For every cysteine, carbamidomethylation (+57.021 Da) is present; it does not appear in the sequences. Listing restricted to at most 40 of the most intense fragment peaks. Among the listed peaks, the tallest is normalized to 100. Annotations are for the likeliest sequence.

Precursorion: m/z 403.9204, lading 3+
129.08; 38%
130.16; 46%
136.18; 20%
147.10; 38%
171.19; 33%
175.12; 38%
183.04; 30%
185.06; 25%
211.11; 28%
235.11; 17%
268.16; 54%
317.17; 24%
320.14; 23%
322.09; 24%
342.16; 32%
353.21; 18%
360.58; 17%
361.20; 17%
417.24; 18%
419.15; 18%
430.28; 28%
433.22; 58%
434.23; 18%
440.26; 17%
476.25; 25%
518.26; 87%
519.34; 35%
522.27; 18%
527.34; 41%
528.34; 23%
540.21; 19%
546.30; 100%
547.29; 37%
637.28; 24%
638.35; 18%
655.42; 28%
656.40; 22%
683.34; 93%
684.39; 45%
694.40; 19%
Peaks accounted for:
147.10,y1
317.17,y3
430.28,y4
320.14,b2
433.22,b3
546.30,b4
683.34,b5
342.16,b5^2+
476.25,b8^2+
129.08,a1 or y1-18
527.34,y5 or y9^2+
136.18,immonium Y
434.23,b3 iso1
547.29,b4 iso1
684.39,b5 iso1
Sequences that fit:
- RYILHPLGLK (99%)
PTMs: none
Formula: C58H96N16O12
Calculated monoisotopic mass: 1208.7394 Da
Error: +0.0 ppm
Bond coverage: 8 of 9
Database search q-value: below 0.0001
Protein: Large ribosomal subunit protein uL2 (rplB, Q110B0)
Location: 102-111
Measured neutral mass: 1208.739 Da
Stretches of unproven order: R1-Y2

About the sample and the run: The sample was prepared from Trichodesmium erythraeum IMS101. Experimental condition: strain: IMS101. The digesting enzyme was trypsin. Recorded on Orbitrap Fusion. Fragments were measured at unit resolution, so match them within 0.5 m/z.